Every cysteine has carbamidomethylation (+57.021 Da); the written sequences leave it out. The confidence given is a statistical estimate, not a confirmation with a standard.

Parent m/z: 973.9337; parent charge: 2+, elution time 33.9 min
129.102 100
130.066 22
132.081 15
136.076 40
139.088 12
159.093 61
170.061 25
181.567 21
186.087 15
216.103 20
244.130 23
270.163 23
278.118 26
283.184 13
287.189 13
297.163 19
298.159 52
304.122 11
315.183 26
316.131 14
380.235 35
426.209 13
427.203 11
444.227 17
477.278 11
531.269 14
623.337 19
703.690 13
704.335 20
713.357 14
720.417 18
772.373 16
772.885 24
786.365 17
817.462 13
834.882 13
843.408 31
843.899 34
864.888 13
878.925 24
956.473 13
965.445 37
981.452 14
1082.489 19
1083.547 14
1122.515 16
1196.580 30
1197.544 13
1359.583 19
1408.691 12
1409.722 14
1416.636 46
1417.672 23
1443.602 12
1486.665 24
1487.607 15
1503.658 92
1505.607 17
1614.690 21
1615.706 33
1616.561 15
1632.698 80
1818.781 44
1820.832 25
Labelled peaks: 981.452 -> y9, 1082.489 -> y10, 1359.583 -> y12, 1416.636 -> y13, 1503.658 -> y14, 1632.698 -> y15, 1818.781 -> y16, 315.183 -> b2, 444.227 -> b3, 531.269 -> b4, 1408.691 -> b12, 786.365 -> b13 2+, 878.925 -> b15 2+, 1614.690 -> y15-H2O, 298.159 -> b2-NH3, 426.209 -> b3-H2O, 427.203 -> b3-NH3, 834.882 -> b14-NH3 2+, 287.189 -> a2, 136.076 -> Y immonium, 159.093 -> W immonium, 1615.706 -> y15-H2O M+1
Possible sequences: {"KWESGYNTRATNYNAGD": "firm"}
PTMs: none | Mass error: -1.3 ppm | Cleavages seen: 10 of 16 | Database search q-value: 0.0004 | Taxon: Homo sapiens | Measured neutral mass: 1945.853 Da | Order not shown by the fragments: Y6-N7, R9-N12, N14-A15, G16-D17

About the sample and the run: Species sampled: Homo sapiens. The peptides went into the measurement without being digested by a protease. Which instrument and fragmentation? Orbitrap Eclipse and HCD.